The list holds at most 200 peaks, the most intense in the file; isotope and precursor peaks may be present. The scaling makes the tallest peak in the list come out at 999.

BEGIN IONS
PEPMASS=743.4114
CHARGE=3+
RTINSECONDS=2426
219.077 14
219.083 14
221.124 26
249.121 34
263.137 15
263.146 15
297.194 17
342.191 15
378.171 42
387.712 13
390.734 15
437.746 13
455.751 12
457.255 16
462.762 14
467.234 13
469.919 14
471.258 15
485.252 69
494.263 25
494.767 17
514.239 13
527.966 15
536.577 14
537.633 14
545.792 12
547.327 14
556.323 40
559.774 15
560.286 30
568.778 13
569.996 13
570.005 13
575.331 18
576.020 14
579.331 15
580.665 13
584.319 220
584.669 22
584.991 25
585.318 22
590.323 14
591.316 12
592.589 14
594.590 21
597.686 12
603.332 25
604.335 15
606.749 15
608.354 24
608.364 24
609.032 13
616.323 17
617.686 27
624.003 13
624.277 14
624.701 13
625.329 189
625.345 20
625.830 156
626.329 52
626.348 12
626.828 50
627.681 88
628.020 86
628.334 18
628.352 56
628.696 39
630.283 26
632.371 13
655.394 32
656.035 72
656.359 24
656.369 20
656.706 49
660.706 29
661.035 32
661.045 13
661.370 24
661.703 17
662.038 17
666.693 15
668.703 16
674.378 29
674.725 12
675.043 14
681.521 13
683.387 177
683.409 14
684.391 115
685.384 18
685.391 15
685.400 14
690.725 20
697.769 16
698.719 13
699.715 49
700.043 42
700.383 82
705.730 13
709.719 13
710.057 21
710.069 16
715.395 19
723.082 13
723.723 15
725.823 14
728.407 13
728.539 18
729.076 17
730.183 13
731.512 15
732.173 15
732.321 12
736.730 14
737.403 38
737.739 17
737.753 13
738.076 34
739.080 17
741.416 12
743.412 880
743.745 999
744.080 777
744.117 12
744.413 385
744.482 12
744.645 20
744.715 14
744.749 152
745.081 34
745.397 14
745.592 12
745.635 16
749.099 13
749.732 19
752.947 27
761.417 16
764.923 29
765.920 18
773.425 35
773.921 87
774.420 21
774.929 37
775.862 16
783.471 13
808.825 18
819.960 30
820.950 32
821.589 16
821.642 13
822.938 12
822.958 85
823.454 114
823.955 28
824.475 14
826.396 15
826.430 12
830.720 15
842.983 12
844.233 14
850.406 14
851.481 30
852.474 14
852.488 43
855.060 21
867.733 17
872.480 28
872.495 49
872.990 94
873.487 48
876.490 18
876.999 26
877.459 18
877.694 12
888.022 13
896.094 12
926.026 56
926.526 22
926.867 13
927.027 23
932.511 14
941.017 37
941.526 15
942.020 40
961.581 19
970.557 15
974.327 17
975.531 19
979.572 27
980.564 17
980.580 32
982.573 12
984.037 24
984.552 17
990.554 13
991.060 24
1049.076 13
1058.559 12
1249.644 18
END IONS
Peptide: TFVHVVPAKPEGTFKLVDML - 0.99
PTMs: none
Chemical formula: C105H166N24O27S
Calculated monoisotopic mass: 2227.2075 Da
Error: +2.2 ppm
Matched intensity: 68%
Protein: Large ribosomal subunit protein bL27m (Mrpl27, Q99N92)
Location: 129-148
Measured neutral mass: 2227.212 Da
Assigned peaks: 221.124 is a2 | 249.121 is b2 | 263.146 is y2 | 297.194 is int. PAK | 342.191 is b6 2+ | 378.171 is y3 | 457.255 is a4 | 467.234 is b4-H2O | 485.252 is b4 | 556.323 is a5 | 584.319 is b5 | 585.318 is b5 isotope | 590.323 is y5 | 603.332 is b11 2+ | 616.323 is y11-H2O 2+ | 625.329 is y11 2+ | 625.830 is y11 2+ isotope | 626.329 is y11 2+ 2nd isotope | 626.828 is y11 2+ 3rd isotope | 627.681 is y17 3+ | 628.020 is y17 3+ isotope | 628.352 is y17 3+ 2nd isotope | 655.394 is a6 | 660.706 is y18 3+ | 661.035 is y18 3+ isotope | 661.045 is y18 3+ isotope | 661.370 is y18 3+ 2nd isotope | 661.703 is y18 3+ 3rd isotope | 683.387 is b6 | 684.391 is b6 isotope | 685.391 is b6 2nd isotope | 685.400 is b6 2nd isotope | 737.403 is precursor-H2O 3+ | 737.739 is precursor-H2O 3+ isotope | 738.076 is precursor-H2O 3+ 2nd isotope | 743.412 is precursor 3+ | 743.745 is precursor 3+ isotope | 744.080 is precursor 3+ 2nd isotope | 744.413 is precursor 3+ 3rd isotope | 764.923 is y14-NH3 2+ | 773.425 is y14 2+ | 819.960 is b15 2+ | 822.958 is y15 2+ | 823.454 is y15 2+ isotope | 823.955 is y15 2+ 2nd isotope | 851.481 is b8 | 872.495 is y16 2+ | 872.990 is y16 2+ isotope | 873.487 is y16 2+ 2nd isotope | 876.490 is b16 2+ | 876.999 is b16 2+ isotope | 926.026 is b17 2+ | 926.526 is b17 2+ isotope | 927.027 is b17 2+ 2nd isotope | 932.511 is y17-NH3 2+ | 941.017 is y17 2+ | 941.526 is y17 2+ isotope | 961.581 is b9-H2O | 979.572 is b9 | 980.580 is b9 isotope | 990.554 is y18 2+ | 991.060 is y18 2+ isotope | 1049.076 is b19 2+ | 1249.644 is y11

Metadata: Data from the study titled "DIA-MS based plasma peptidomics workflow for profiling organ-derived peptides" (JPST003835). Organism of origin: Mus musculus. Recorded for this sample: material: kidney; extract: endogenous peptide extract. Measurement was carried out with no protease digestion. The instrument used was timsTOF HT.